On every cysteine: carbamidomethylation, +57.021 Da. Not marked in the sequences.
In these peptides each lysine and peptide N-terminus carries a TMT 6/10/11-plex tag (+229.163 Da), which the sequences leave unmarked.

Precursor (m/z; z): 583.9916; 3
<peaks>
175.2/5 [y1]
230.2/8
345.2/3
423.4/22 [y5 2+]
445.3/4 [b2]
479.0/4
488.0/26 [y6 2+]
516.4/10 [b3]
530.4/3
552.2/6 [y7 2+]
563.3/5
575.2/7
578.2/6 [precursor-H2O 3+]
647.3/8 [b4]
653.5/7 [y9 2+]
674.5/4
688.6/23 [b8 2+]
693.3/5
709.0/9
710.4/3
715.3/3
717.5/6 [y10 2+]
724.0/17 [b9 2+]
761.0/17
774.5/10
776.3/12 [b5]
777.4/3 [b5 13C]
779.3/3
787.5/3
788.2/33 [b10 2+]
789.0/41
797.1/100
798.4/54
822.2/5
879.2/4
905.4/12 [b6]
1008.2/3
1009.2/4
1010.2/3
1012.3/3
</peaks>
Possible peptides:
1. SQAMEELKAER (high)
Elemental formula: C68[13C]8H130N18[15N]2O24S | Monoisotopic mass: 1748.9497 Da | Backbone bonds with an ion: 9 of 10 | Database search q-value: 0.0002 | Source protein: RNA polymerase-associated protein RTF1 homolog (RTF1, Q92541) | Neutral mass: 1748.953 Da | Residues the ladder does not order: L7-K8

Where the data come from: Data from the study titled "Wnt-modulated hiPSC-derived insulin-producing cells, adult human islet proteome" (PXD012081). Taxonomy: Homo sapiens. Sample details: run type: fraction series; material: hiPSC-derived pancreatic endocrine cells and adult pancreatic islets (mixed in TMT pool); extract: basic pH reversed-phase peptide fraction. Protease: trypsin. Acquisition details: instrument Orbitrap Fusion, fragmentation CID. Fragment masses are of low resolution, good to about 0.5 m/z.